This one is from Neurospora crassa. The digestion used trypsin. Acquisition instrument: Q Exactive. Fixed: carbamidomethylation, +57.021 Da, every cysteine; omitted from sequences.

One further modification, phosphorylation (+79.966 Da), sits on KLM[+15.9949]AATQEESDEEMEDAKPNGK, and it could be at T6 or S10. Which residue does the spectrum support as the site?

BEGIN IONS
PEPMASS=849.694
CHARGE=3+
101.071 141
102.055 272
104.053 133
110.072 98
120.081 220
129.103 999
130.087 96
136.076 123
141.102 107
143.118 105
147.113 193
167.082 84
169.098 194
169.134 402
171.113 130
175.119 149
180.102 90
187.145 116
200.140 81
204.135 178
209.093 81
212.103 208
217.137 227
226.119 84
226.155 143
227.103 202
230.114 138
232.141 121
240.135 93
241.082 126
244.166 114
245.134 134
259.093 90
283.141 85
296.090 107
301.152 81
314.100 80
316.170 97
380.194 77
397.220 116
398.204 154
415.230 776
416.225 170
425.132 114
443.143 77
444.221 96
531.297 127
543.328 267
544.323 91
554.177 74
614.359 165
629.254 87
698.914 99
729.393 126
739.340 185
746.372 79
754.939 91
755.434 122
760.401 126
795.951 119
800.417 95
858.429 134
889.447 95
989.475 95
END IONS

Modified at S10: KLM[+15.9949]AATQEES[+79.9663]DEEMEDAKPNGK. Looking at b7 at 760.401 and b8 at 889.447, the match is with S10, not with T6.

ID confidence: 0.98
Assignments: 147.113 is y1 | 204.135 is y2 | 415.230 is y4 | 543.328 is y5 | 614.359 is y6 | 729.393 is y7 | 858.429 is y8 | 989.475 is y9 | 531.297 is b5 | 760.401 is b7 | 889.447 is b8 | 129.103 is y1-H2O | 130.087 is y1-NH3 | 301.152 is y3-NH3 | 397.220 is y4-H2O | 398.204 is y4-NH3 | 101.071 is imm Q | 102.055 is imm E | 104.053 is imm M